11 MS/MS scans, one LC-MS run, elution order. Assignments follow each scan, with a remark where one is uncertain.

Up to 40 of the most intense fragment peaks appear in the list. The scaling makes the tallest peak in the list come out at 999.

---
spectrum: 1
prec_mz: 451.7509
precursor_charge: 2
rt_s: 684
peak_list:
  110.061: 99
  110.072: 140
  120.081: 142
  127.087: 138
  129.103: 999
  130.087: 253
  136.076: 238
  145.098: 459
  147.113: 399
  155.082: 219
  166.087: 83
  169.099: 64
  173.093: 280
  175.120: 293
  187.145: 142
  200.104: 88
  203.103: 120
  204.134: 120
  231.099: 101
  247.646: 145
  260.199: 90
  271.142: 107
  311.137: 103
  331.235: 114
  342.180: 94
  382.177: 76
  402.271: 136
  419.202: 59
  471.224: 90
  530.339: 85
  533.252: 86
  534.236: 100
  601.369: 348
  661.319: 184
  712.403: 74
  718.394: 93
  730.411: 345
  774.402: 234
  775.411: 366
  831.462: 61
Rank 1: ATEAQAAIK
Probability: 0.90
Runners-up: ATEKTPAGK, probability 0.05
More than one sequence is compatible with the scan.
Calculated monoisotopic mass: 901.4869 Da | Cleavages seen: 7 of 8 | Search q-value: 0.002 | Order taken from the database: A4-Q5
Peaks accounted for (top candidate):
m/z 147.113: y(1)
m/z 260.199: y(2)
m/z 331.235: y(3)
m/z 402.271: y(4)
m/z 601.369: y(6)
m/z 730.411: y(7)
m/z 831.462: y(8)
m/z 173.093: b(2)
m/z 129.103: y(1)-H2O
m/z 130.087: y(1)-NH3
m/z 712.403: y(7)-H2O
m/z 155.082: b(2)-H2O
m/z 145.098: a(2)
m/z 271.142: int. AQA
m/z 342.180: int. AQAA

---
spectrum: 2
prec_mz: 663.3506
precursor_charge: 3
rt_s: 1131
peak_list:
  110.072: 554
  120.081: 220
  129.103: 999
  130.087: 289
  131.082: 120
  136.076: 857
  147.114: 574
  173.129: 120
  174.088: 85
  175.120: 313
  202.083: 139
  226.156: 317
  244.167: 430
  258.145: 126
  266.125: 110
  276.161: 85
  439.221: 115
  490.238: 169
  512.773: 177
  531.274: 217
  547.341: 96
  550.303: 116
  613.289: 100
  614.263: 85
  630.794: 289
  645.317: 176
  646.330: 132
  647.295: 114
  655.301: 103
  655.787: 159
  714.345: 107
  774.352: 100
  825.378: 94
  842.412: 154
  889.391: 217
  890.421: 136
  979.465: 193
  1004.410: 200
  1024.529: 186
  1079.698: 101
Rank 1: AAPKPAEVEAPEEEAPKPK
Probability: 0.60
Runners-up: another sequence or form, probability 0.40
Peaks accounted for:
m/z 147.114: y(1)
m/z 244.167: y(2)
m/z 1024.529: y(9)
m/z 512.773: y(9)++
m/z 129.103: y(1)-H2O
m/z 130.087: y(1)-NH3
m/z 226.156: y(2)-H2O

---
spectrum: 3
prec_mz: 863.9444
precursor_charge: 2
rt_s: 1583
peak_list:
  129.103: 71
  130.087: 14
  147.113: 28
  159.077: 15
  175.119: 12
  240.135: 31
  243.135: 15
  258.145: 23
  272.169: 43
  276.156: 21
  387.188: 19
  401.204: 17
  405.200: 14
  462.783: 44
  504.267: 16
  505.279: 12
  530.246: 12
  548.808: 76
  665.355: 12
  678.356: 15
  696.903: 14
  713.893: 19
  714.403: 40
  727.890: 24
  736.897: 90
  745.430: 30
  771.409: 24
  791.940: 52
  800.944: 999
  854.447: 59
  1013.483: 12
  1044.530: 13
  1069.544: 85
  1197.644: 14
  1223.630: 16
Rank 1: SALEEKPEEPIVEEK
Probability: 0.75
Runners-up: another sequence or form, probability 0.25
Peaks accounted for:
m/z 147.113: y(1)
m/z 276.156: y(2)
m/z 405.200: y(3)
m/z 504.267: y(4)
m/z 714.403: y(6)
m/z 1069.544: y(9)
m/z 1197.644: y(10)
m/z 159.077: b(2)
m/z 401.204: b(4)
m/z 530.246: b(5)
m/z 1013.483: b(9)
m/z 1223.630: b(11)
m/z 129.103: y(1)-H2O
m/z 130.087: y(1)-NH3
m/z 258.145: y(2)-H2O
m/z 387.188: y(3)-H2O

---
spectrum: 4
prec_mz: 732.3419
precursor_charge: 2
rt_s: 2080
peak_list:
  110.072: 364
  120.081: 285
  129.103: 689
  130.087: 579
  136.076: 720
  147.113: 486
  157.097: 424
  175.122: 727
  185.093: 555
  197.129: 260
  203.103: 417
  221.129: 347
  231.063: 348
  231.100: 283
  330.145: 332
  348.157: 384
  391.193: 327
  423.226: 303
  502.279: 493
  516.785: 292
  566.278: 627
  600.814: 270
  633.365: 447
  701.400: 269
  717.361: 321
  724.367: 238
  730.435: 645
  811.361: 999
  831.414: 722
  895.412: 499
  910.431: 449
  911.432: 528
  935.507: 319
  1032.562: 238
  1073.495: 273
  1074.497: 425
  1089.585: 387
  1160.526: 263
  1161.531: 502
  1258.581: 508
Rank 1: unassigned

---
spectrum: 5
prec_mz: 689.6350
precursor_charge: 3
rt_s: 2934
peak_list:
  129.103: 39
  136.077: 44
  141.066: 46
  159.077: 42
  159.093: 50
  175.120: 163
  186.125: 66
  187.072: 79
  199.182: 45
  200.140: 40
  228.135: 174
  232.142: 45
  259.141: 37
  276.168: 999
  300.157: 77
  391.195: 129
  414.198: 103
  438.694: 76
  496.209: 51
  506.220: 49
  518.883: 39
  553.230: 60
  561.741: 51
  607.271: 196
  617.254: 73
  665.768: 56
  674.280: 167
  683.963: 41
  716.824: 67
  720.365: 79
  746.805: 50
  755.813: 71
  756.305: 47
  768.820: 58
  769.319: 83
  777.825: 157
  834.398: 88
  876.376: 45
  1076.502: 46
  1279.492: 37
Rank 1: ADLNVPLDDNQNITDDTR and a calcium ion in place of two protons (+37.947 Da), position not fixed by the fragments
Probability: 0.90
Runners-up: none found
Peaks accounted for:
m/z 175.120: y(1)
m/z 276.168: y(2)
m/z 391.195: y(3)
m/z 506.220: y(4)
m/z 607.271: y(5)
m/z 834.398: y(7)
m/z 1076.502: y(9)
m/z 777.825: y(13)++
m/z 187.072: b(2)
m/z 300.157: b(3)
m/z 414.198: b(4)
m/z 876.376: b(8)
m/z 259.141: y(2)-NH3
m/z 768.820: y(13)-H2O++
m/z 159.077: a(2)
m/z 683.963: precursor-NH3+++
m/z 200.140: int. LN-CO
m/z 228.135: int. LN
m/z 769.319: y(13)-H2O++ isotope

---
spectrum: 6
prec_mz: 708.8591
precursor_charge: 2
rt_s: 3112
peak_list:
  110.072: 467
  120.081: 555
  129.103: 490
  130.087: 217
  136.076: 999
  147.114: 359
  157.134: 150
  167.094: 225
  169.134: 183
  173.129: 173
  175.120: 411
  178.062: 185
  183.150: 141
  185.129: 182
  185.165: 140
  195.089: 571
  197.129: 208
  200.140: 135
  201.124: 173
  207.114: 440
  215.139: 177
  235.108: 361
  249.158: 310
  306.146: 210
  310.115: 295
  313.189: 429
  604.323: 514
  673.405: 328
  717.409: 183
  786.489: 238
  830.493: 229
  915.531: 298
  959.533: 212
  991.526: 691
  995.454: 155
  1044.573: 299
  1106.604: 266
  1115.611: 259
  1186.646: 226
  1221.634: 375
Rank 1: GHDFELLPFGAGR via the M+1 peak
Probability: 0.50
Runners-up: GHDFELIPFGAGR via the M+1 peak, probability 0.50
Leucine and isoleucine cannot be told apart here.
Peaks accounted for (top candidate):
m/z 175.120: y(1)
m/z 604.323: y(6)
m/z 717.409: y(7)
m/z 830.493: y(8)
m/z 959.533: y(9)
m/z 1106.604: y(10)
m/z 1221.634: y(11)
m/z 195.089: b(2)
m/z 310.115: b(3)
m/z 167.094: a(2)
m/z 110.072: H immonium
m/z 120.081: F immonium

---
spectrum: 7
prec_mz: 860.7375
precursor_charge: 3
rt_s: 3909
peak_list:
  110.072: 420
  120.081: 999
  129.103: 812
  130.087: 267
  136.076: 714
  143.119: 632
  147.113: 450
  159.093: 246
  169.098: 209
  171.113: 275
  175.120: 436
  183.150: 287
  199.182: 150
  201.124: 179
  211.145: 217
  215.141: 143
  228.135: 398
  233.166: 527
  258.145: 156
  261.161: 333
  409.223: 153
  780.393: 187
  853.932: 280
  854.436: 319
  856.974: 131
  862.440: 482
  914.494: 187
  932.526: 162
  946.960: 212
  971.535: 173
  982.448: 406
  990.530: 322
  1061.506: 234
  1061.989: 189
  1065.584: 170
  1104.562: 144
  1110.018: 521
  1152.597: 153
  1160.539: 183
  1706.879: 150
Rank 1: FITPSAPSFEEPLVNYNQDAYR, carrying a sodium ion in place of a proton (+21.982 Da) at an undetermined site
Probability: 0.40
Runners-up: another sequence or form, probability 0.60
Peaks accounted for:
m/z 175.120: y(1)
m/z 409.223: y(3)
m/z 982.448: y(16)++
m/z 1110.018: y(19)++
m/z 1160.539: y(20)++
m/z 261.161: b(2)
m/z 233.166: a(2)
m/z 120.081: F immonium
m/z 136.076: Y immonium

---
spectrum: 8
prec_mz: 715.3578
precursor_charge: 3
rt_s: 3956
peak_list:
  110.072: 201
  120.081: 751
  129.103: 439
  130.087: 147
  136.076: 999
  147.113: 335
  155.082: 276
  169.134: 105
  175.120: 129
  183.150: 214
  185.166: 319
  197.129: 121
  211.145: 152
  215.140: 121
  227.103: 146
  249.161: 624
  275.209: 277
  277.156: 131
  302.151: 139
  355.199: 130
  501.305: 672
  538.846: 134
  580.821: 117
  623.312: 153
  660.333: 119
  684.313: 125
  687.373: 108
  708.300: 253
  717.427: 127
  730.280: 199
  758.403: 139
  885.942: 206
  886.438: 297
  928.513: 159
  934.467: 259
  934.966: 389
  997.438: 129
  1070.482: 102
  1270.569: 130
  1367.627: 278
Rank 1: LYPGGSFFDPLGLAADPEKK plus a sodium ion in place of a proton (+21.982 Da), site not determined
Probability: 0.40
Runners-up: another sequence or form, probability 0.60
Peaks accounted for:
m/z 147.113: y(1)
m/z 275.209: y(2)
m/z 501.305: y(4)
m/z 687.373: y(6)
m/z 758.403: y(7)
m/z 928.513: y(9)
m/z 885.942: y(17)++
m/z 934.467: y(18)++
m/z 623.312: y(18)+++
m/z 277.156: b(2)
m/z 129.103: y(1)-H2O
m/z 130.087: y(1)-NH3
m/z 249.161: a(2)
m/z 155.082: int. PG
m/z 183.150: int. PL-CO
m/z 211.145: int. PL
m/z 227.103: int. PE
m/z 355.199: int. PEK
m/z 120.081: F immonium
m/z 136.076: Y immonium
m/z 886.438: y(17)++ isotope
m/z 934.966: y(18)++ isotope

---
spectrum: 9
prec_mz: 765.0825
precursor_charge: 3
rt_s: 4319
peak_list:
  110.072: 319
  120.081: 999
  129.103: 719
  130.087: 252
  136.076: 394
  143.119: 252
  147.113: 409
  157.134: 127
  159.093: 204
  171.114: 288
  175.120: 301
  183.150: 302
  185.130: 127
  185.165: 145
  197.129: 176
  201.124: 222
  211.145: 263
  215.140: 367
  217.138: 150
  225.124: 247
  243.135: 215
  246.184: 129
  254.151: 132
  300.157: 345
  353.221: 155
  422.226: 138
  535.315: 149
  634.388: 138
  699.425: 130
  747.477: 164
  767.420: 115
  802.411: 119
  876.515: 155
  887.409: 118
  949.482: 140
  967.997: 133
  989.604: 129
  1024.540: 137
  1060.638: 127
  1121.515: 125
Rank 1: LGELVLLEQPFIKDDSVLVK and a calcium ion in place of two protons (+37.947 Da), position not fixed by the fragments
Probability: 0.40
Runners-up: another sequence or form, probability 0.60
Peaks accounted for:
m/z 147.113: y(1)
m/z 246.184: y(2)
m/z 171.114: b(2)
m/z 300.157: b(3)
m/z 967.997: b(17)++
m/z 1024.540: b(18)++
m/z 129.103: y(1)-H2O
m/z 130.087: y(1)-NH3
m/z 143.119: a(2)
m/z 120.081: F immonium

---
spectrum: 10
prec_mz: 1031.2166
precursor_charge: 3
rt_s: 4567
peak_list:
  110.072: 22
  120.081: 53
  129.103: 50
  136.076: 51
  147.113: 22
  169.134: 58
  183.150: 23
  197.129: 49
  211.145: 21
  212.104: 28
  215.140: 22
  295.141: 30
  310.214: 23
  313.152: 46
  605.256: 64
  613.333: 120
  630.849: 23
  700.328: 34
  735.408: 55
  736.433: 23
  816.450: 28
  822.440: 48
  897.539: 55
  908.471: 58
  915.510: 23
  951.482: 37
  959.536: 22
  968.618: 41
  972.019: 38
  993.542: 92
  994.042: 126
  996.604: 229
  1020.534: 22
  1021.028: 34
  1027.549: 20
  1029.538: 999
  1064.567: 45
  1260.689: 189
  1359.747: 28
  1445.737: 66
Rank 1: none found

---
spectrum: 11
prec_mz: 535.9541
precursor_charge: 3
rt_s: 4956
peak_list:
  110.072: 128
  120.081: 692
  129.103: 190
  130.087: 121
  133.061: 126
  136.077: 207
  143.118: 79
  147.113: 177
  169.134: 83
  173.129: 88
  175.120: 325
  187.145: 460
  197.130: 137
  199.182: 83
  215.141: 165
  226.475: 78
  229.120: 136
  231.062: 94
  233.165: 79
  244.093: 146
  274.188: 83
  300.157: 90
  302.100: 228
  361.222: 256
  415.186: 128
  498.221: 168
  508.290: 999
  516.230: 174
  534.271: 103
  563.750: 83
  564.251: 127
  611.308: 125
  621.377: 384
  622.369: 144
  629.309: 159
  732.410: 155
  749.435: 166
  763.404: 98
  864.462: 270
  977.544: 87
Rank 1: not identified

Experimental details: Digestion of the proteins employed trypsin. For these spectra the fragmentation method was HCD.